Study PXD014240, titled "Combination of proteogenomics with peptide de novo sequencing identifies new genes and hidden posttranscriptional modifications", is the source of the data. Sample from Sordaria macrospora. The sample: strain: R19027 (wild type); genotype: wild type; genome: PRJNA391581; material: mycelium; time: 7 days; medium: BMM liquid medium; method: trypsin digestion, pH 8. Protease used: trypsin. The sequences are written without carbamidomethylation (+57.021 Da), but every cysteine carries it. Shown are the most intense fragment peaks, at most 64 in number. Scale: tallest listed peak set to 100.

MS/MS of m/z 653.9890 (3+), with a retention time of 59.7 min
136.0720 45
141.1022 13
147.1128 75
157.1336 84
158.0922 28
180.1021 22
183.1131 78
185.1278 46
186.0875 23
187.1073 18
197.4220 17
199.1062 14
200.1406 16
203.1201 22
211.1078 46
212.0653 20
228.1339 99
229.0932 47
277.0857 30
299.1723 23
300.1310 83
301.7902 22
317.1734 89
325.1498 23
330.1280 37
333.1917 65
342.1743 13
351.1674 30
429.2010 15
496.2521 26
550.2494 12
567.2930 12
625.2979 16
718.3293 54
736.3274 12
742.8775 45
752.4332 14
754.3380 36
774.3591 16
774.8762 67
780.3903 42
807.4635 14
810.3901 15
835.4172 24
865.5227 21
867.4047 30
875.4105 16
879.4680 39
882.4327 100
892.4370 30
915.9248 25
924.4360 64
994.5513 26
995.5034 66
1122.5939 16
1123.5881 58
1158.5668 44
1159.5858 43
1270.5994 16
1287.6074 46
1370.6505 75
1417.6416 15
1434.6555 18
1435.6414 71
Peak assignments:
y1: 147.1128
y2: 333.1917
y3: 496.2521
y4: 625.2979
y5: 754.3380
y6: 882.4327
y7: 995.5034
y8: 1158.5668
y9: 1287.6074
y10: 1434.6555
b2: 228.1339
b3: 342.1743
y5-H2O: 736.3274
y9-NH3: 1270.5994
y10-CH4SO: 1370.6505
y10-NH3: 1417.6416
b2-NH3: 211.1078
b3-NH3: 325.1498
a2: 200.1406
int(NAI): 299.1723
int(NNA): 300.1310
int(KEEY): 550.2494
Candidate: INNAIM(+15.99)EYIKEEYWK
ID confidence: 0.99
Mods: oxidation on M6
Formula: C90H134N20O27S
Calculated monoisotopic mass: 1958.9448 Da
Mass error: +0.2 ppm
Matched intensity: 39%
Bonds covered: 12 of 14
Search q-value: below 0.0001
Protein match: threonine--tRNA ligase (SMACR_03505, A0A8S8ZFC1)
Position in protein: 351-365
Taxon: Sordaria macrospora
Order taken from the database: I1-N2, A4-I5